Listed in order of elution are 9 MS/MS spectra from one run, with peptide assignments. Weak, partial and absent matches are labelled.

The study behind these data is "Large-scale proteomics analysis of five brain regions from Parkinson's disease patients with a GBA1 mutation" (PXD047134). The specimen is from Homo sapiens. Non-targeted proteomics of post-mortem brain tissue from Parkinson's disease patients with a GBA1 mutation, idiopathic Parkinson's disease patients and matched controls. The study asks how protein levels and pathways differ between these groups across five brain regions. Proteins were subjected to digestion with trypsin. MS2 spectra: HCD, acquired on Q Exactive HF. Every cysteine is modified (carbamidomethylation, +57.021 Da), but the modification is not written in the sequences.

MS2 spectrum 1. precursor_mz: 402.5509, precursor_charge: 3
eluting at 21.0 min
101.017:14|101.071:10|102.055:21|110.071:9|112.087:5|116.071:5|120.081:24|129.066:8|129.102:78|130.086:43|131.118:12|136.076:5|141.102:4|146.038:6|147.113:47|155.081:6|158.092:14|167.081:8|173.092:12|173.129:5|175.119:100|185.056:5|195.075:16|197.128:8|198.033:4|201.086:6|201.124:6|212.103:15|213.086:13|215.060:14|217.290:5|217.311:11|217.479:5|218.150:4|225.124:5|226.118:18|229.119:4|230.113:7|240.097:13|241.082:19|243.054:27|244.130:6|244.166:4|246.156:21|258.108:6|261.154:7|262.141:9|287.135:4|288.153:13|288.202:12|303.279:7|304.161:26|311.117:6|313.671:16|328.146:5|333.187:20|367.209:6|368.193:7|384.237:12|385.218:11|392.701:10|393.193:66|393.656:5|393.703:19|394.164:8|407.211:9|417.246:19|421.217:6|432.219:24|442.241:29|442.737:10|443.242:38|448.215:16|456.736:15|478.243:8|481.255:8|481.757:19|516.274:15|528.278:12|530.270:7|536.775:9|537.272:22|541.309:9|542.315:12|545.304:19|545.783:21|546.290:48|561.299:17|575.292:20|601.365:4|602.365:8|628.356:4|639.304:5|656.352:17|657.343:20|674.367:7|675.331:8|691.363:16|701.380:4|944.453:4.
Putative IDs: unassigned

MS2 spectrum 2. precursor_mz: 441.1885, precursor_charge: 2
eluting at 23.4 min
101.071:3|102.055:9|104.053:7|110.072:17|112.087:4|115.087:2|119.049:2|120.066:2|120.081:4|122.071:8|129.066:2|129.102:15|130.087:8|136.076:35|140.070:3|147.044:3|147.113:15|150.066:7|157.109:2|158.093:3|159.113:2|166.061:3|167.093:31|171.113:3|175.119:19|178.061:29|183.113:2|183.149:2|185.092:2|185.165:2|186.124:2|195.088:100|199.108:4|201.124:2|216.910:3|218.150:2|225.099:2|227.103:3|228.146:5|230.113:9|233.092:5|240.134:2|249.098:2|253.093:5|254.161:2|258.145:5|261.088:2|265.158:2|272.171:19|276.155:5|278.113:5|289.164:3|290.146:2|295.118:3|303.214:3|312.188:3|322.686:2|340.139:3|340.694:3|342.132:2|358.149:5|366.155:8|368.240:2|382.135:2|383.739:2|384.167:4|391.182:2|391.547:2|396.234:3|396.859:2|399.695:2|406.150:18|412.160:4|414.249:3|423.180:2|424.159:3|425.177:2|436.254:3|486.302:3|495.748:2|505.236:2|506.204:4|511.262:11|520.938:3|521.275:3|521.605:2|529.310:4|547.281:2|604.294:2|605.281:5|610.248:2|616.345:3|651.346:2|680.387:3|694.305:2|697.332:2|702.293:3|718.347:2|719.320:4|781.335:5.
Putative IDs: none found

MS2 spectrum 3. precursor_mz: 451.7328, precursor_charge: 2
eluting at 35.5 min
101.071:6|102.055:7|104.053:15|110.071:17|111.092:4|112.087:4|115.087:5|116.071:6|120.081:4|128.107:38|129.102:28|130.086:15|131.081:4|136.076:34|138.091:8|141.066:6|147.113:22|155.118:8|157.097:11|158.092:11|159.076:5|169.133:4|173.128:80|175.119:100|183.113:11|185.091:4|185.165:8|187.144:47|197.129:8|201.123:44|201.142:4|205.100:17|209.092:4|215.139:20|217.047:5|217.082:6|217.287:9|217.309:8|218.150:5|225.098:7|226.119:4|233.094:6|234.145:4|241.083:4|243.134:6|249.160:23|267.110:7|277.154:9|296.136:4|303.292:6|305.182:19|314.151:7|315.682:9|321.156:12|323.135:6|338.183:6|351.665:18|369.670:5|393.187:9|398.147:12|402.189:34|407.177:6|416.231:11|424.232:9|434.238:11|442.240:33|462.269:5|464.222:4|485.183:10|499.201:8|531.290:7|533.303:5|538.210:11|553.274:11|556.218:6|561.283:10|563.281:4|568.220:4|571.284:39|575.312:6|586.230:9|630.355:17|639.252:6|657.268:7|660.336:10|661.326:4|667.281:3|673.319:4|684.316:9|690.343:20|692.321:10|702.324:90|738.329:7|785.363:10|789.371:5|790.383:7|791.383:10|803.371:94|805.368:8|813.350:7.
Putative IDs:
#1 LEEVGAER, about even, 40%
Fragment annotation: 175.119 is y1; 215.139 is a2; 158.092 is y1-NH3; 660.336 is y6; 531.290 is y5; 102.055 is E immonium; 243.134 is b2; 789.371 is y7; 112.087 is R-NH3 immonium

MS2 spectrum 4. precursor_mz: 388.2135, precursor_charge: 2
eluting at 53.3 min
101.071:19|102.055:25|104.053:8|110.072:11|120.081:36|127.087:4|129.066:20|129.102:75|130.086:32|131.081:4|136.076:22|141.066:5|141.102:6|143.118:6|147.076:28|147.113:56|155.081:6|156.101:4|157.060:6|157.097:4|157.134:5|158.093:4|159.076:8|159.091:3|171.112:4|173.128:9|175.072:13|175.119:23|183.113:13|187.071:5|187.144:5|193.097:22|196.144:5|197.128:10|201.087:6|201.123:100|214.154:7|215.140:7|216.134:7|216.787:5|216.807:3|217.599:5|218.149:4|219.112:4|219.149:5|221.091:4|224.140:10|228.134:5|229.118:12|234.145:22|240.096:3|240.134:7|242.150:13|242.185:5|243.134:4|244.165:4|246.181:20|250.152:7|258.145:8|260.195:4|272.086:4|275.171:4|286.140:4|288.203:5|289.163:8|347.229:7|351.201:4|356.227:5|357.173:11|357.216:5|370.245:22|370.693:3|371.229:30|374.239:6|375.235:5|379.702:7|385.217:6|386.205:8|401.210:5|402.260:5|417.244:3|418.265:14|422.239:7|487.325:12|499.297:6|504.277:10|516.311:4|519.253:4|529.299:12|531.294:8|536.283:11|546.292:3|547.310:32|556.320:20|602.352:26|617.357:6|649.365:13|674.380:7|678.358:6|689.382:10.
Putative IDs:
#1 DLEALSK, highly likely, 85%
Modified residues: none
Mass error: +0.1 ppm
Backbone bonds with an ion: 5 of 6
Order not shown by the fragments: D1-L2
Fragment annotation: 201.123 is a2; 129.102 is y1-H2O; 147.113 is y1; 130.086 is y1-NH3; 547.310 is y5; 102.055 is E immonium; 234.145 is y2; 418.265 is y4; 229.118 is b2; 529.299 is y5-H2O; 347.229 is y3; 216.134 is y2-H2O; 379.702 is prec-NH3^2

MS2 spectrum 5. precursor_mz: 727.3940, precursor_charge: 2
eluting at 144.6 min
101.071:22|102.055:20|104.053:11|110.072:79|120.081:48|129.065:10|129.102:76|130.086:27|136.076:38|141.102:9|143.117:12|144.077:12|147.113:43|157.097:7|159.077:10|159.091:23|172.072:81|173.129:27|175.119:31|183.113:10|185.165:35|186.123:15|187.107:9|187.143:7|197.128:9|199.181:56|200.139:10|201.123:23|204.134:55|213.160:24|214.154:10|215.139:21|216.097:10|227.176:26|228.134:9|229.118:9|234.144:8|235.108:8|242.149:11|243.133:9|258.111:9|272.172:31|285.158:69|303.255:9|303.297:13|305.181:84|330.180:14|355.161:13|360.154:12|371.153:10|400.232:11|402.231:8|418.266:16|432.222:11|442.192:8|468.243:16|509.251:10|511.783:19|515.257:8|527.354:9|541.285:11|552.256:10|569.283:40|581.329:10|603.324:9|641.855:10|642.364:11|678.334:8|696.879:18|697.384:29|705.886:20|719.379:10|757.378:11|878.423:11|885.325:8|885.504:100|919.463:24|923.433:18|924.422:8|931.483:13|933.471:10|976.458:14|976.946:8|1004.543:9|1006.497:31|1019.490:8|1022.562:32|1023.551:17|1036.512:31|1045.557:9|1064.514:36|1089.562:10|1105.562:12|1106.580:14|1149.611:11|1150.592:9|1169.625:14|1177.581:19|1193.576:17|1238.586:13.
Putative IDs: unknown

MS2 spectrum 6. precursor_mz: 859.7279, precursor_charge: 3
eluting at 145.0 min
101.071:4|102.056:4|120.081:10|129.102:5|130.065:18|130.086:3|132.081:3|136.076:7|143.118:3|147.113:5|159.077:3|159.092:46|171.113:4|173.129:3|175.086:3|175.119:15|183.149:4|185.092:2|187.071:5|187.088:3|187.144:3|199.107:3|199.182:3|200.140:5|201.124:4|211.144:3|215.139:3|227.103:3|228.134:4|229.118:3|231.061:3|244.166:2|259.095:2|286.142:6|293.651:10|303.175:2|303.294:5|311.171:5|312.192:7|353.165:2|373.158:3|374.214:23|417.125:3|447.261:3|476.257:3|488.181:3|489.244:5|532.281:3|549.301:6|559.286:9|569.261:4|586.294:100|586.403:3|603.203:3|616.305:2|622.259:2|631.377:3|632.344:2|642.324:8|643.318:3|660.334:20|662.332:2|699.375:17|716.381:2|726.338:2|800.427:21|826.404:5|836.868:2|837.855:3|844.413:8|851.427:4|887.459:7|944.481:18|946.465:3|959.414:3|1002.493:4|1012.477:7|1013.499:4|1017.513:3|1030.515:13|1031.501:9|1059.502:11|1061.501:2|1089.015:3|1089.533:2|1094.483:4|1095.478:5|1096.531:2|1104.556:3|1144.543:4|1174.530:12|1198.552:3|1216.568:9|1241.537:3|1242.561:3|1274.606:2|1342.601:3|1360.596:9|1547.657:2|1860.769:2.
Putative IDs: none found

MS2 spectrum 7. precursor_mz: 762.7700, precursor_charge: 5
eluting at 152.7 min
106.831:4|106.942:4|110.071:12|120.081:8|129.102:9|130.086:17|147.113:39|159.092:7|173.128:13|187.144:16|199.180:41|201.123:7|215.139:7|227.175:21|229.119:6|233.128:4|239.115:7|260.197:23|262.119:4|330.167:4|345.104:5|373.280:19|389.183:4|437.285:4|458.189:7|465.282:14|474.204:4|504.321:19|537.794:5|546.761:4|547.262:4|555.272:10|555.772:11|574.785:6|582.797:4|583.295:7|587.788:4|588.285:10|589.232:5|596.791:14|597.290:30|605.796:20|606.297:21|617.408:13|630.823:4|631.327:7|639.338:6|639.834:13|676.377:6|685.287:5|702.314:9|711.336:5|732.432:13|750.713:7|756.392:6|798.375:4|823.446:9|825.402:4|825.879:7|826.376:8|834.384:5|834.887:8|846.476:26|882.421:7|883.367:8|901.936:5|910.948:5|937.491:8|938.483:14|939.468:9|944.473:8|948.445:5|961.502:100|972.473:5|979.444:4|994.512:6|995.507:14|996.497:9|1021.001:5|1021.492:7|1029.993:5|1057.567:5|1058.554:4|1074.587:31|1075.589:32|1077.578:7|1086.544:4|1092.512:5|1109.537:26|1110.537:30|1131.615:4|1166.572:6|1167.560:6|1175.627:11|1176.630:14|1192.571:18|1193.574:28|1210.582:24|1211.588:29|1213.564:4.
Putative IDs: no peptide assigned

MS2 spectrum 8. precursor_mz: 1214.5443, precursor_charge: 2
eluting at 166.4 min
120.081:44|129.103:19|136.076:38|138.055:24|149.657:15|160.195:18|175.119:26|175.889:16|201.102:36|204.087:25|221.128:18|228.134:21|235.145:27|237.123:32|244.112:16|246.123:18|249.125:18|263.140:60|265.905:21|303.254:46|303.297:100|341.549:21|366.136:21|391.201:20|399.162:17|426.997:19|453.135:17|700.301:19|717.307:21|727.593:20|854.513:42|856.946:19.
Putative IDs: none found

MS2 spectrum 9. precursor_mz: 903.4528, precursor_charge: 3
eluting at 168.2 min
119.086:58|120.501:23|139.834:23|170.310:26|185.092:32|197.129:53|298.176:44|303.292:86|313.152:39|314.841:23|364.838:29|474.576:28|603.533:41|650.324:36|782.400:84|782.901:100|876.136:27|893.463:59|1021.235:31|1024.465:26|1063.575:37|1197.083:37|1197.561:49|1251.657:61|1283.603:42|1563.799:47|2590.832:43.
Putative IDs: unidentified